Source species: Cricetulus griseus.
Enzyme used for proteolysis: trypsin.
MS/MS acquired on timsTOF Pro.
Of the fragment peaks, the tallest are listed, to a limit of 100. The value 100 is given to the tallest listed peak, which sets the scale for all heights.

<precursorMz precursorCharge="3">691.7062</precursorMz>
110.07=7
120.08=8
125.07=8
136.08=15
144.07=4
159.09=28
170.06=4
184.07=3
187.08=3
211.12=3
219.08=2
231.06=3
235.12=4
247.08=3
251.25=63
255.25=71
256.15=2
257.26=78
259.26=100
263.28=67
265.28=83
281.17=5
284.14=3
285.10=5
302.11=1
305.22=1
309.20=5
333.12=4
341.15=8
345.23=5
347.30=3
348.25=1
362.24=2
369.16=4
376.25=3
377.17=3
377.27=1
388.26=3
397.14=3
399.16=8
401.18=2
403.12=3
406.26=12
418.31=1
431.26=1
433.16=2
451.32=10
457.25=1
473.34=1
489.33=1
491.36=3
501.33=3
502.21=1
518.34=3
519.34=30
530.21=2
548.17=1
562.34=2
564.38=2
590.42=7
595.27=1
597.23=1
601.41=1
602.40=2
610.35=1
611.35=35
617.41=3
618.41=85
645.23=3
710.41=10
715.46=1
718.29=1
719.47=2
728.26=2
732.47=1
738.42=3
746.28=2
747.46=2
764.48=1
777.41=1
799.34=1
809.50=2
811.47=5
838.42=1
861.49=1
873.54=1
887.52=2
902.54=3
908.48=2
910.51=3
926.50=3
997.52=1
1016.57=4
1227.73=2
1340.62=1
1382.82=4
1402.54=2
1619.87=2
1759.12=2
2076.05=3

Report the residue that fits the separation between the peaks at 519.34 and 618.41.
Taking the difference yields 99.07, in agreement with valine (V), residue mass 99.07.

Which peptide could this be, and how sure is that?
(tmtpro)-TIVPWDMDTVC(cam)K(tmtpro) (confidence 0.99)

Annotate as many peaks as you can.
* 159.09 = immonium W
* 399.16 = int(PWD)
* 406.26 = b1
* 451.32 = y1
* 501.33 = b2-H2O
* 519.34 = b2
* 530.21 = int(PWDM)
* 548.17 = int(WDMD)
* 590.42 = a3
* 611.35 = y2
* 618.41 = b3
* 645.23 = int(PWDMD)
* 710.41 = y3
* 746.28 = int(PWDMDT)
* 811.47 = y4
* 908.48 = y5-H2O
* 1016.57 = b6
* 1340.62 = y8-H2O

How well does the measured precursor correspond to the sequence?
Since the calculated m/z is 691.7050, the error works out to +1.7 ppm.

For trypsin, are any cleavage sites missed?
The peptide contains none.

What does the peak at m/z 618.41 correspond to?
The identity of the m/z 618.41 peak is b3: the first 3 residues (TIV), charge 1+.